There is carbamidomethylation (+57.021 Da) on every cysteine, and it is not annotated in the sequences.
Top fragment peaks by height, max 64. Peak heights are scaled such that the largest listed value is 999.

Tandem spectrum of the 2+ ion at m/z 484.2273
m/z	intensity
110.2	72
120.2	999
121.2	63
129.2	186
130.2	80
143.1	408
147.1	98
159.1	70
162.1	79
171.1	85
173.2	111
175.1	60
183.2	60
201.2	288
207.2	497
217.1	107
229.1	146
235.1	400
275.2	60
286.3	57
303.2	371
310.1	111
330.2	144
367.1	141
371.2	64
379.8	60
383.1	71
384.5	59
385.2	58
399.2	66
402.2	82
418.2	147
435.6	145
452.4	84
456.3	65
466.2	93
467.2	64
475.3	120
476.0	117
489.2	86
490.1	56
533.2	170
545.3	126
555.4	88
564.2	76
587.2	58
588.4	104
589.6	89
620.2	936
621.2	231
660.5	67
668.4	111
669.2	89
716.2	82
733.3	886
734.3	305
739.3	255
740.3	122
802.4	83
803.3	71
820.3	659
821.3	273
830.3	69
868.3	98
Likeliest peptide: FSLSDDQR
How sure: very strong
Modifications: none; Calculated mass: 966.4407 Da; Precursor mass error: -0.6 ppm; Intensity explained: 51%; Backbone bonds with an ion: 7 of 7; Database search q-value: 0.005; Neutral mass: 966.440 Da; Order not fixed by the main ion series: none
Interpreted peaks: 175.1 y(1), 207.2 a(2), 217.1 b(2)-18, 235.1 b(2), 286.3 y(2)-17, 303.2 y(2), 330.2 b(3)-18, 367.1 y(6)(2+), 418.2 y(3), 475.3 precursor-18(2+), 533.2 y(4), 620.2 y(5), 621.2 y(5) isotope, 716.2 y(6)-17, 733.3 y(6), 734.3 y(6) isotope, 802.4 y(7)-18, 820.3 y(7), 821.3 y(7) isotope

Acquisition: Enzymatic digestion was performed using trypsin. Acquired with HCD fragmentation. Low-resolution MS/MS; allow 0.5 m/z on fragment masses.